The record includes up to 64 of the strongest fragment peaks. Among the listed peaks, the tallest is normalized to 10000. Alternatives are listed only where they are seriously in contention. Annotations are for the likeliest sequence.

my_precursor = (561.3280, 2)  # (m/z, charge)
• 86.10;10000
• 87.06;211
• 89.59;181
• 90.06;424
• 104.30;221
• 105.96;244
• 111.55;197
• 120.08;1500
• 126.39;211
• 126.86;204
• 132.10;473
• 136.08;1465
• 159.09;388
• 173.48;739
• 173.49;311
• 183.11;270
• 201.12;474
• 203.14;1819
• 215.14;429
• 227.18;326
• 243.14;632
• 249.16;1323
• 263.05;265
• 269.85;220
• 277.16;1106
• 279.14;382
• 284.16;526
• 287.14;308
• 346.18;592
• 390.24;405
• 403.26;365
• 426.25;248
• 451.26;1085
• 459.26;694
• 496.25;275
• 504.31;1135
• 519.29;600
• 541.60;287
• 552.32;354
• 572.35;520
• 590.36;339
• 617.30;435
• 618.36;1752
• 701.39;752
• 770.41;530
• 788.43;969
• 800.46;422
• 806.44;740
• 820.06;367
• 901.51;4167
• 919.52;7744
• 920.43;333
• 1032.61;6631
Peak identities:
y1: 90.06
y2: 203.14
y4: 403.26
y5: 504.31
b2: 277.16
b3: 390.24
b4: 519.29
b5: 618.36
b7: 806.44
b8: 919.52
b9: 1032.61
b6-H2O: 701.39
b7-H2O: 788.43
b8-H2O: 901.51
a2: 249.16
a5: 590.36
precursor-H2O++: 552.32
int(VT-H2O): 183.11
int(VT): 201.12
int(LE-CO): 215.14
int(LL): 227.18
int(LE): 243.14
immonium L/I: 86.10
immonium Y: 136.08
Possible peptides:
- YLLEVTSLLA | confident, 99%
Mods: none
Monoisotopic mass: 1120.6380 Da
Mass error: +3.1 ppm
Matched intensity: 78%
Source protein: Frizzled-8 (FZD8, Q9H461)

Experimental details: The origin of the sample is Homo sapiens. The sample: run type: fraction series; strain: SK-N-MC expressing HLA-A*02:01; material: cells; health: Ewing sarcoma; treatment: untreated; extract: HLA class I peptides (bb7.2 immunoprecipitation); fraction: 6. No protease was added before measurement. Spectra were acquired on Orbitrap Fusion.